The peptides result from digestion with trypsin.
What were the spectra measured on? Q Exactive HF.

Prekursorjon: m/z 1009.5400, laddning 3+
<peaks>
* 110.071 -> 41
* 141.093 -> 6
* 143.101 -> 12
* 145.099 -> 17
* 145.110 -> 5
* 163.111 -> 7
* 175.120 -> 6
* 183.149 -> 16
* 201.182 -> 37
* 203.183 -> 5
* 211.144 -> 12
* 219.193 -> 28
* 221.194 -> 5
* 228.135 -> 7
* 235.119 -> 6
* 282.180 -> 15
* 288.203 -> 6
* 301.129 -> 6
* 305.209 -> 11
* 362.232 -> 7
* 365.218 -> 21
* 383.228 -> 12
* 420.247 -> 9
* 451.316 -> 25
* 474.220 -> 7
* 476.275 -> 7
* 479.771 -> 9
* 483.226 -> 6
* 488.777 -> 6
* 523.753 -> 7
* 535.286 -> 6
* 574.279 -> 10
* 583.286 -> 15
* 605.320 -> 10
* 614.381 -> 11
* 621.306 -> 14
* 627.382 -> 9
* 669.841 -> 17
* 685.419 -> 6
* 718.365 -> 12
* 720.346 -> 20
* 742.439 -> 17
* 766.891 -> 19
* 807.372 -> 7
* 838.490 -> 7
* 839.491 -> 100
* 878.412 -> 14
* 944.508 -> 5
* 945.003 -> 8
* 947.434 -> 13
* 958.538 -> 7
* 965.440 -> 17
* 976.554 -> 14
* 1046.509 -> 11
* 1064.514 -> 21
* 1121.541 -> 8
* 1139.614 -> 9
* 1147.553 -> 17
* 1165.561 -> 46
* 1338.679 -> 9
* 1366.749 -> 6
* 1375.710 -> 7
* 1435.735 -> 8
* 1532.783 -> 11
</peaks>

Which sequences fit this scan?
[iTRAQ8plex]-GNEDSASVTPIATINLYHPGAYK[iTRAQ8plex]
Confidence in the match: very high
Runners-up: -

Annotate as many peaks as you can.
110.071 is H immonium, 183.149 is PI-28 internal, 211.144 is PI internal, 228.135 is IN internal, 235.119 is HP internal, 282.180 is PIA internal, 301.129 is YH internal, 305.209 is cleaved tag, 362.232 is b_1, 383.228 is TPIA internal, 420.247 is y_5^2+, 451.316 is y_1, 476.275 is b_2, 488.777 is y_6^2+, 605.320 is b_3, 614.381 is y_2, 685.419 is y_3, 720.346 is b_4, 742.439 is y_4, 807.372 is b_5, 839.491 is y_5, 878.412 is b_6, 947.434 is b_7-18, 965.440 is b_7, 976.554 is y_6, 1046.509 is b_8-18, 1064.514 is b_8, 1139.614 is y_7, 1147.553 is b_9-18, 1165.561 is b_9, 1366.749 is y_9, 1375.710 is b_11

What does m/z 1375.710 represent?
The peak at m/z 1375.710 is b_11: the first 11 residues (GNEDSASVTPI), charge 1+.

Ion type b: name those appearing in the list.
b1, b2, b3, b4, b5, b6, b7, b8, b9 and b11.

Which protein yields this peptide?
Translocon-associated protein subunit delta (C7M84_000227, A0A3R7PYH8), residues 115 to 137.